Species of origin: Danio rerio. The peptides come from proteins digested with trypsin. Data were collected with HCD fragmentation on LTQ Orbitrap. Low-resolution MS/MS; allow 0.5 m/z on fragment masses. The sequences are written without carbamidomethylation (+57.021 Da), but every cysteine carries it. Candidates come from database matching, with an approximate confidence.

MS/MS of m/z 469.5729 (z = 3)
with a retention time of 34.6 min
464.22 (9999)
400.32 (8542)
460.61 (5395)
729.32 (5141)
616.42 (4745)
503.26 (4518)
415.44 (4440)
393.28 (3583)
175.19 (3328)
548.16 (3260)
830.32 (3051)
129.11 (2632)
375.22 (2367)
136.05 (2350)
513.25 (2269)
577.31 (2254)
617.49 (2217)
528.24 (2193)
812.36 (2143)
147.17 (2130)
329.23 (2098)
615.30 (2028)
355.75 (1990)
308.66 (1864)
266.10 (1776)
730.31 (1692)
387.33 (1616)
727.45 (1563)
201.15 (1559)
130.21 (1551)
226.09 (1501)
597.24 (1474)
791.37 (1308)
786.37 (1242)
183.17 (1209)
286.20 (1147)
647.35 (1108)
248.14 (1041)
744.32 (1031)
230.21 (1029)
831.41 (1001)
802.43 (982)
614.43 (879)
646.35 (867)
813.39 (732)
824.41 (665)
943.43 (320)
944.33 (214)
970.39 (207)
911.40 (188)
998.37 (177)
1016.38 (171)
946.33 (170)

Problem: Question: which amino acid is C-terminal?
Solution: That is arginine (R).

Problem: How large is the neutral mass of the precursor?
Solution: In daltons, 1405.697, from (m/z − 1.00728) × 3.

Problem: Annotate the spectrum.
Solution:
ion	m/z
a1	129.11
y1	175.19
b2	286.20
b5^2	308.66
y3-18	375.22
y3	393.28
b7^2	415.44
y4	464.22
b4	528.24
y5	577.31
b5-18	597.24
b5	615.30
b6	729.32
b6 iso1	730.31
b7-18	812.36
b7	830.32
b7 iso1	831.41
b8	943.43
b8 iso1	944.33

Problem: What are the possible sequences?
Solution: REELSNTLAAM(ox)R 0.99